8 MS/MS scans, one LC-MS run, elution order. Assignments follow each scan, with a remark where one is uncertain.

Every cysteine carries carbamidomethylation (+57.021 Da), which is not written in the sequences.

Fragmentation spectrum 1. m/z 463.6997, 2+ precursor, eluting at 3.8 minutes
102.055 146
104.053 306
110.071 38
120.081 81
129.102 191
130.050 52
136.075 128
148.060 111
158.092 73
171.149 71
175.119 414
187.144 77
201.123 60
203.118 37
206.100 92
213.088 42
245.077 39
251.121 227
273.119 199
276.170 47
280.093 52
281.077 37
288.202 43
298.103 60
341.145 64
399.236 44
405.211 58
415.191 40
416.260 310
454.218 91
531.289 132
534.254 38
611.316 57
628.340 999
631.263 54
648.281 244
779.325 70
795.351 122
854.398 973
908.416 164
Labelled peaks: 148.060: y1, 648.281: y5, 795.351: y6, 779.325: b6, 130.050: y1-H2O, 245.077: y2-NH3, 631.263: y5-NH3, 251.121: a2, 405.211: internal FKE, 534.254: internal FKEE, 102.055: imm(E), 104.053: imm(M), 120.081: imm(F)
Proposed peptides:
- MFKEENE [0.95]
Modifications: none; Cleavages seen: 3 of 6; Measured neutral mass: 925.385 Da

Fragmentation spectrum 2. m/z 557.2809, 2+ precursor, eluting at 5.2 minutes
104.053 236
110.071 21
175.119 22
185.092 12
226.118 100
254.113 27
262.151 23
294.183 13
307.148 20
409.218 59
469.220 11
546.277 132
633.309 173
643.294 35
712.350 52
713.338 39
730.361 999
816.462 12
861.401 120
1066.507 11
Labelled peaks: 816.462: y7, 110.071: imm(H)
Proposed peptides:
- CHLVLCSPK [0.60]
- something unlisted [0.40]
Measured neutral mass: 1112.547 Da

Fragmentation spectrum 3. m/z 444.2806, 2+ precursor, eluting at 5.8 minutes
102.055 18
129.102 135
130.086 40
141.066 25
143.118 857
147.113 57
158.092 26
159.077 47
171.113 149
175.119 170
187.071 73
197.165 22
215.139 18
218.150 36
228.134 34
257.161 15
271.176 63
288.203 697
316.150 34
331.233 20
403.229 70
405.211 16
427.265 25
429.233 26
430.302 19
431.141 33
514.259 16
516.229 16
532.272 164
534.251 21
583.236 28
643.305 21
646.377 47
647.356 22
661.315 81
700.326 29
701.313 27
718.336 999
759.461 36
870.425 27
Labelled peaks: 147.113: y1, 218.150: y2, 331.233: y3, 430.302: y4, 646.377: y6, 759.461: y7, 129.102: y1-H2O, 130.086: y1-NH3
Proposed peptides:
- KITDVLAK [0.90]
Modifications: none; Cleavages seen: 6 of 7; Measured neutral mass: 886.547 Da

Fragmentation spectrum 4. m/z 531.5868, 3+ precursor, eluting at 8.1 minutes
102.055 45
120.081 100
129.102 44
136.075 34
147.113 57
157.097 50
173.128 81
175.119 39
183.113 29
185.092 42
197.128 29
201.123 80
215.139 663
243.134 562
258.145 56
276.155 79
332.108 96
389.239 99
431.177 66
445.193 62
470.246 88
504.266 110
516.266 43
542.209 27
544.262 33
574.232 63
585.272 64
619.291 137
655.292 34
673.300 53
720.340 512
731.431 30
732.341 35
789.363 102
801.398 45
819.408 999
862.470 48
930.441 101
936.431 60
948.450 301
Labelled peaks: 175.119: y1, 470.246: y4, 585.272: y5, 732.341: y6, 789.363: y7, 936.431: y8, 185.092: b2, 157.097: a2, 120.081: imm(F)
Proposed peptides:
- SPISNGTFGFDGHTR [0.90]
Modifications: none; Cleavages seen: 7 of 14; Measured neutral mass: 1591.739 Da

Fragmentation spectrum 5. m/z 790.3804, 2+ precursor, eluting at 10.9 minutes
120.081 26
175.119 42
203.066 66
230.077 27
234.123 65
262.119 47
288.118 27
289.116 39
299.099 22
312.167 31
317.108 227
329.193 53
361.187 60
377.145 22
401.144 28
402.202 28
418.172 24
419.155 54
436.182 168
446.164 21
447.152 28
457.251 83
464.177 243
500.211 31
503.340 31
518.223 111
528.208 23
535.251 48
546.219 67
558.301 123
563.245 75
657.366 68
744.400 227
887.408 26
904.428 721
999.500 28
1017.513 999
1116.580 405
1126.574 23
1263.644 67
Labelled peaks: 175.119: y1, 329.193: y3, 457.251: y5, 558.301: y6, 657.366: y7, 744.400: y8, 904.428: y9, 1017.513: y10, 1116.580: y11, 1263.644: y12, 203.066: b2, 317.108: b3, 464.177: b4, 563.245: b5, 312.167: y3-NH3, 887.408: y9-NH3, 999.500: y10-H2O, 299.099: b3-H2O, 446.164: b4-H2O, 447.152: b4-NH3, 546.219: b5-NH3, 289.116: a3, 436.182: a4, 535.251: a5, 230.077: internal DN, 234.123: internal NF-CO, 262.119: internal NF, 361.187: internal NFV, 377.145: internal DNF, 120.081: imm(F)
Proposed peptides:
- SDNFVICSVTGAGPR [0.99]
Modifications: only the fixed ones; Cleavages seen: 11 of 14; Measured neutral mass: 1578.746 Da

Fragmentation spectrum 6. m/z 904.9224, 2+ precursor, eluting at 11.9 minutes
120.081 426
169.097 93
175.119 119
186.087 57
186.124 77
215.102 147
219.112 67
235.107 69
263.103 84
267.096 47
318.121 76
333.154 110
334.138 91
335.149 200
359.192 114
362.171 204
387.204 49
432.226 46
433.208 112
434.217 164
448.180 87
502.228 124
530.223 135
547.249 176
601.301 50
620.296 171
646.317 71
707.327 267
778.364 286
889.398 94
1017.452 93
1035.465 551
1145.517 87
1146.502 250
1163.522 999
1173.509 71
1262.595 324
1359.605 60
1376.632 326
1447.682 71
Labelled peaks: 175.119: y1, 335.149: y2, 434.217: y3, 620.296: y4, 707.327: y5, 778.364: y6, 1035.465: y8, 1163.522: y9, 1262.595: y10, 1376.632: y11, 1447.682: y12, 215.102: b2, 362.171: b3, 433.208: b4, 547.249: b5, 646.317: b6, 318.121: y2-NH3, 889.398: y7-NH3, 1017.452: y8-H2O, 1145.517: y9-H2O, 1146.502: y9-NH3, 1359.605: y11-NH3, 530.223: b5-NH3, 186.087: internal AN, 219.112: internal FA, 235.107: internal DF-CO, 263.103: internal DF, 333.154: internal FAN, 334.138: internal DFA, 432.226: internal FANV, 448.180: internal DFAN, 120.081: imm(F)
Proposed peptides:
- VDFANVQEQASWVCR [0.99]
Modifications: only the fixed ones; Cleavages seen: 12 of 14; Measured neutral mass: 1807.830 Da

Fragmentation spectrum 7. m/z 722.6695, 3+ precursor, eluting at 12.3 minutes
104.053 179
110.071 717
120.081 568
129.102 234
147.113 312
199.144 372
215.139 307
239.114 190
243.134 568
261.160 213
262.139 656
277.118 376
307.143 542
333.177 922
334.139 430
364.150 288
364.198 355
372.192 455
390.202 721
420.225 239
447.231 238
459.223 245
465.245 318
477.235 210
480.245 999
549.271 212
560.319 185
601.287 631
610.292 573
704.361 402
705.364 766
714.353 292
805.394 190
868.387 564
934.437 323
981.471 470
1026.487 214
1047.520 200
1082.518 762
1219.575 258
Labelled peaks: 805.394: y6, 934.437: y7, 1047.520: y8, 104.053: imm(M), 110.071: imm(H)
Proposed peptides:
- SAMQSVVDDWIESYKHDR [0.60]
- something unlisted [0.40]
Measured neutral mass: 2164.987 Da

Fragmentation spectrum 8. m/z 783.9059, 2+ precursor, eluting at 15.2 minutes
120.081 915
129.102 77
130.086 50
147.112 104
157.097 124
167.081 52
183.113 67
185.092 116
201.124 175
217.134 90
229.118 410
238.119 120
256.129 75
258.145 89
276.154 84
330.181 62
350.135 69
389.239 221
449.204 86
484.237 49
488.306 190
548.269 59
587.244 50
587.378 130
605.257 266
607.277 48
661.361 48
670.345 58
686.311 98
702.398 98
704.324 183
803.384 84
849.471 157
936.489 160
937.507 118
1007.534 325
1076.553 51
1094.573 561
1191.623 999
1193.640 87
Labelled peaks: 147.112: y1, 276.154: y2, 389.239: y3, 488.306: y4, 587.378: y5, 702.398: y6, 849.471: y7, 936.489: y8, 1007.534: y9, 1094.573: y10, 1191.623: y11, 229.118: b2, 129.102: y1-H2O, 130.086: y1-NH3, 258.145: y2-H2O, 1076.553: y10-H2O, 201.124: a2, 157.097: internal PS-CO, 167.081: internal PS-H2O, 185.092: internal PS, 238.119: internal PSA-H2O, 256.129: internal PSA, 350.135: internal SFD, 449.204: internal SFDV, 605.257: internal PSASFD, 120.081: imm(F)
Proposed peptides:
- LDFPSASFDVVLEK [0.99]
Modifications: none; Cleavages seen: 12 of 13; Measured neutral mass: 1565.797 Da

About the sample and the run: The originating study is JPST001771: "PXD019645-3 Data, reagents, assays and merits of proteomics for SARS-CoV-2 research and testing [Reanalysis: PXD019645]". Sample conditions: material: cells. enzyme=trypsin. The instrument in this experiment was Orbitrap Fusion Lumos.